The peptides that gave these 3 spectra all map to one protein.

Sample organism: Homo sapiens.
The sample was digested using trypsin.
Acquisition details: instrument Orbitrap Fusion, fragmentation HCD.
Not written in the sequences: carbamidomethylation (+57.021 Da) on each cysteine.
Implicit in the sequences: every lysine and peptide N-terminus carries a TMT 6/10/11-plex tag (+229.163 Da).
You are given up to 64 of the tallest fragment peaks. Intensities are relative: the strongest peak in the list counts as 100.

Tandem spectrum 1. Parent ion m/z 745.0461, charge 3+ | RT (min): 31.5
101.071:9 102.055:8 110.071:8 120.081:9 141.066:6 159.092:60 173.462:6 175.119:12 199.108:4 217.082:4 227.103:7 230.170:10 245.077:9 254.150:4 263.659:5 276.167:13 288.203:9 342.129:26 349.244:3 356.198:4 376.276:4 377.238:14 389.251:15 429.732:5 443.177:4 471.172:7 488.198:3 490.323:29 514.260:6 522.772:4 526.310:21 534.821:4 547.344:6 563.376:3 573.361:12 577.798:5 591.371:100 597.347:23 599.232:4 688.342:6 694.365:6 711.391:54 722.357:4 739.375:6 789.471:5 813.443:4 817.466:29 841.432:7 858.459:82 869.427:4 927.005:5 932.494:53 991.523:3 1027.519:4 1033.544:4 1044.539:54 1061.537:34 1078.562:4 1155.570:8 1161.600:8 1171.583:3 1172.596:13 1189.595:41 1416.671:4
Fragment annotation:
m/z 101.071: immonium Q
m/z 102.055: immonium E
m/z 110.071: immonium H
m/z 120.081: immonium F
m/z 159.092: immonium W
m/z 175.119: y_1
m/z 199.108: internal TP
m/z 217.082: internal ED-CO
m/z 227.103: internal PE
m/z 230.170: whole tag
m/z 245.077: internal ED
m/z 263.659: y_4++
m/z 276.167: y_2
m/z 342.129: internal PED
m/z 349.244: a_1
m/z 356.198: y_6++
m/z 377.238: b_1
m/z 389.251: y_3
m/z 429.732: y_7++
m/z 443.177: internal TPED
m/z 471.172: internal PEDE
m/z 490.323: b_2
m/z 514.260: y_8-NH3++
m/z 522.772: y_8++
m/z 526.310: y_4
m/z 563.376: a_3
m/z 573.361: b_3-H2O
m/z 577.798: y_9-H2O++
m/z 591.371: b_3
m/z 597.347: y_5
m/z 599.232: internal PEDEQ
m/z 694.365: y_6-NH3
m/z 711.391: y_6
m/z 739.375: precursor-NH3+++
m/z 789.471: a_5
m/z 817.466: b_5
m/z 841.432: y_7-NH3
m/z 858.459: y_7
m/z 932.494: b_6
m/z 1027.519: y_8-NH3
m/z 1033.544: a_7
m/z 1044.539: y_8
m/z 1061.537: b_7
m/z 1155.570: y_9-NH3
m/z 1161.600: a_8
m/z 1171.583: b_8-H2O
m/z 1172.596: y_9
m/z 1189.595: b_8
m/z 1416.671: y_11
Best candidate: FITPEDEQWFNAHLTR (99%)

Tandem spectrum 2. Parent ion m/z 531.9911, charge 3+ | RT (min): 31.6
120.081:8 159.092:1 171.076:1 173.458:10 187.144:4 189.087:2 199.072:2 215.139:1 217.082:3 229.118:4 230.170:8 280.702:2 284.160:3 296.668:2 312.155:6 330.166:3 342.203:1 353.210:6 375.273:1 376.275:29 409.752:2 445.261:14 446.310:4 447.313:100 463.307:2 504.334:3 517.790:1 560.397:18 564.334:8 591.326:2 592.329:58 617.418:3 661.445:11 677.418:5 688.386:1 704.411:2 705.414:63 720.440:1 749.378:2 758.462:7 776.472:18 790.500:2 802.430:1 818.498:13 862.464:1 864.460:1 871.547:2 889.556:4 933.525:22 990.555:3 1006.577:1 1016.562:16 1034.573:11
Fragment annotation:
m/z 120.081: immonium F
m/z 187.144: internal TI-CO
m/z 189.087: internal DT-CO
m/z 199.072: internal DT-H2O
m/z 215.139: internal TI
m/z 217.082: internal DT
m/z 229.118: internal ID
m/z 230.170: whole tag
m/z 280.702: y_3++
m/z 312.155: internal IDT-H2O
m/z 330.166: internal IDT
m/z 342.203: internal LID
m/z 376.275: y_1
m/z 445.261: b_2
m/z 447.313: y_2
m/z 560.397: y_3
m/z 564.334: a_3
m/z 592.329: b_3
m/z 661.445: y_4
m/z 677.418: a_4
m/z 688.386: b_4-NH3
m/z 705.414: b_4
m/z 758.462: y_5-H2O
m/z 776.472: y_5
m/z 790.500: a_5
m/z 818.498: b_5
m/z 871.547: y_6-H2O
m/z 889.556: y_6
m/z 933.525: b_6
m/z 1006.577: a_7
m/z 1016.562: b_7-H2O
m/z 1034.573: b_7
Best candidate: TNFLIDTIAK (99%)

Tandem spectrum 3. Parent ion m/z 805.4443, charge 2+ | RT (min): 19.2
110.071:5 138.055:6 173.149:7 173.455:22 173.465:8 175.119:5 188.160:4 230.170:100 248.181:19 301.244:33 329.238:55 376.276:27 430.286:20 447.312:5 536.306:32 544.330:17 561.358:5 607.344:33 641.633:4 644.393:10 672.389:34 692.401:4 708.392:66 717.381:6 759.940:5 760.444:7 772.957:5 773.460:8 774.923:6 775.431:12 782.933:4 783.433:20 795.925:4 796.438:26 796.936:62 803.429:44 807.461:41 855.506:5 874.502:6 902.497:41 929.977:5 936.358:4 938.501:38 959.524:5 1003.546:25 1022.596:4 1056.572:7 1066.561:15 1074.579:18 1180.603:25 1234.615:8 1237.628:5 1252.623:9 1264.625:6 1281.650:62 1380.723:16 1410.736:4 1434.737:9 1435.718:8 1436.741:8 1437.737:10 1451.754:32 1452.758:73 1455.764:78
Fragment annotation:
m/z 230.170: whole tag
m/z 301.244: a_1
m/z 329.238: b_1
m/z 376.276: y_1
m/z 430.286: b_2
m/z 536.306: y_2
m/z 544.330: b_3
m/z 607.344: y_3
m/z 644.393: a_4
m/z 672.389: b_4
m/z 708.392: y_4
m/z 775.431: a_5
m/z 796.438: precursor-H2O++
m/z 796.936: precursor-NH3++
m/z 803.429: b_5
m/z 807.461: y_5
m/z 874.502: a_6
m/z 902.497: b_6
m/z 938.501: y_6
m/z 1003.546: b_7
m/z 1056.572: b_8-H2O
m/z 1066.561: y_7
m/z 1074.579: b_8
m/z 1180.603: y_8
m/z 1234.615: b_9
m/z 1264.625: y_9-NH3
m/z 1281.650: y_9
Best candidate: VTNQMVTACK (99%)

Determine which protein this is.
Dynein axonemal heavy chain 8 (DNAH8, Q96JB1).